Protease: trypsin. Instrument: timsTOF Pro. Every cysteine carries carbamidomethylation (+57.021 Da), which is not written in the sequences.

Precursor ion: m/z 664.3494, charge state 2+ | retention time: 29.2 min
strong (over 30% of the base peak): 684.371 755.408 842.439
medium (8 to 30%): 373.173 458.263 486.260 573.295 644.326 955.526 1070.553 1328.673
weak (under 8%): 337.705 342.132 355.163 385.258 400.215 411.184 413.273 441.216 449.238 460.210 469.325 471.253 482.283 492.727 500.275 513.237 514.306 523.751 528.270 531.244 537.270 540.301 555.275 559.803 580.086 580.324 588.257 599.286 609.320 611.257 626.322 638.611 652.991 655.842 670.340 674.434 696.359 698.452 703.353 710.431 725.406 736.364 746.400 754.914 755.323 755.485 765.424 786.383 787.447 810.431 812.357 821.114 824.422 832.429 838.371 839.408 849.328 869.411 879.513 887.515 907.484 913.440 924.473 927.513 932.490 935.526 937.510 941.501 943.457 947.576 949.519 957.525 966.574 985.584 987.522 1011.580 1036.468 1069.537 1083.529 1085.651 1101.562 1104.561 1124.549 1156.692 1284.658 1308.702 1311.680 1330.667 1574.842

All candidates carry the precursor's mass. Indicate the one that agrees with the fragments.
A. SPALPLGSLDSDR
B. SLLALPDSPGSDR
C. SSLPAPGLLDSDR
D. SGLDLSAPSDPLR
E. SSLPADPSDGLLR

D, i.e. SGLDLSAPSDPLR. Match counts for b and y ions: 0 for A, 2 for B, 0 for C, 10 for D and 0 for E.

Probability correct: 0.99
Identified fragments: b_4-H2O+ at 355.16, b_4+ at 373.17, y_3+ at 385.26, a_5+ at 458.26, b_5+ at 486.26, b_6-H2O+ at 555.28, b_6+ at 573.30, b_7-H2O+ at 626.32, b_7+ at 644.33, parent-NH3++ at 655.84, y_6+ at 684.37, y_7+ at 755.41, y_8-H2O+ at 824.42, y_8+ at 842.44, y_9-H2O+ at 937.51, y_9+ at 955.53, y_10+ at 1070.55